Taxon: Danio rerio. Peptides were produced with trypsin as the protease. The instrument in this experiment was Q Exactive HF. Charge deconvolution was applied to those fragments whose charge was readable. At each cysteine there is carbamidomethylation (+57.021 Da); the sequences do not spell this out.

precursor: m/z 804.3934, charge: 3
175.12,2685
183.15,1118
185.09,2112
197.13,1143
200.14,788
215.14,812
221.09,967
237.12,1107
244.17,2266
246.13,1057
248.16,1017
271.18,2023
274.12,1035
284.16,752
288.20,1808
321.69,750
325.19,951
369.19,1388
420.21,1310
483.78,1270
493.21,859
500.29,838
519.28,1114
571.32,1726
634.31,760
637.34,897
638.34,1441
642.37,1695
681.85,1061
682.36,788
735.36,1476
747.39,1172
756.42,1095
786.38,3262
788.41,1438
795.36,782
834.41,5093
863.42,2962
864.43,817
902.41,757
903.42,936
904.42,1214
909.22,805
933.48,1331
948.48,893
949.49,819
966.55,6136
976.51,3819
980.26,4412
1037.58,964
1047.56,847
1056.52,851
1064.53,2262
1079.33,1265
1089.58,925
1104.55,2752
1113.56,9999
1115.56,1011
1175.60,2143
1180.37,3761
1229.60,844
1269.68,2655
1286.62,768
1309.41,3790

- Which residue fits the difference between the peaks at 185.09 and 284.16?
  With a residue mass of 99.07, valine (V) matches the gap of 99.07.

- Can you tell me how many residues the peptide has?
  It has 24 residues.

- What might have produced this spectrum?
  SPVSTEGHLQAEAGNVSLDVGDTK [0.99]

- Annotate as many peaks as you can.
  185.09 b2, 248.16 y2, 284.16 b3, 420.21 y4, 519.28 y5, 634.31 y6, 747.39 y7, 795.36 b8, 834.41 y8, 933.48 y9, 1064.53 y21++, 1104.55 y11, 1175.60 y12, 1286.62 y13-H2O

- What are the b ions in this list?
  b2, b3 and b8.

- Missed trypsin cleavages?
  No.